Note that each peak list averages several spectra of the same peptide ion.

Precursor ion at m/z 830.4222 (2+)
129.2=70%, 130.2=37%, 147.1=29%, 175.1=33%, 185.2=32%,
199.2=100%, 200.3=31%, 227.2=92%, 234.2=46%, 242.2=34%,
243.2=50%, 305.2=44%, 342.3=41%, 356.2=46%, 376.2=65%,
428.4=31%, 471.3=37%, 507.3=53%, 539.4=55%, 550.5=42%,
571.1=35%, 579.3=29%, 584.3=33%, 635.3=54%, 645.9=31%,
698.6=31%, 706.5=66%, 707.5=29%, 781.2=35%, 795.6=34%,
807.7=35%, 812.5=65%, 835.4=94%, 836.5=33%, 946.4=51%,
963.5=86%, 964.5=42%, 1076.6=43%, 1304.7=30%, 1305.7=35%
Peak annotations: y1 +K (147.1), y2 +S (234.2), y3 +A (305.2), y4 +A (376.2), y5 +M (507.3), y6 +Q (635.3), y7 +A (706.5), y8 +E (835.4), y9 +Q (963.5), y10 +L (1076.6), y12 +NN (1304.7), b2 +IL (227.2), b3 +E (356.2), b5 +NN (584.3), y1-H2O (129.2), a2 (199.2), y7+i (707.5), y8+i (836.5), y9+i (964.5)
Peptide call: ILENNLQEAQMAASK, probability 99%
Elemental formula: C69H118N20O25S | Backbone bonds with an ion: 12 of 14 | Stretches of unproven order: none

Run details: Sampled organism(s): Zea mays. The data were collected using HCD fragmentation. Expect fragment mass errors of up to 0.5 m/z.